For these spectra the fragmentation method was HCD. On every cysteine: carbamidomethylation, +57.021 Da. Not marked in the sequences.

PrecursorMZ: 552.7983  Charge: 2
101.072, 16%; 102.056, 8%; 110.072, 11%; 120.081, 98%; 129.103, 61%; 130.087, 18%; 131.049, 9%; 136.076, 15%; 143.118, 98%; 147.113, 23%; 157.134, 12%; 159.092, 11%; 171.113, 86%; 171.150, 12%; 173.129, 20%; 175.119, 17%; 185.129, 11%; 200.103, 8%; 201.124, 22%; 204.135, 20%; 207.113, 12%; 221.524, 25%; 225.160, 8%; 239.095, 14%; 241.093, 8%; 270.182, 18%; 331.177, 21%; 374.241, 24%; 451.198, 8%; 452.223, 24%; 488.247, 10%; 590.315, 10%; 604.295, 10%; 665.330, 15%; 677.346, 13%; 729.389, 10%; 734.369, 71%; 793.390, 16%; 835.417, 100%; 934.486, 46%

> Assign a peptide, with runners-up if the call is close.
AVVTGSTDGIGK
Certainty: confident
Alternative assignments: none in contention

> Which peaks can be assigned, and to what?
129.103 = y1-H2O; 130.087 = y1-NH3; 143.118 = a2; 147.113 = y1; 171.113 = b2; 173.129 = int(VT-CO); 201.124 = int(VT); 204.135 = y2; 270.182 = b3; 374.241 = y4; 590.315 = y6; 677.346 = y7; 734.369 = y8; 835.417 = y9; 934.486 = y10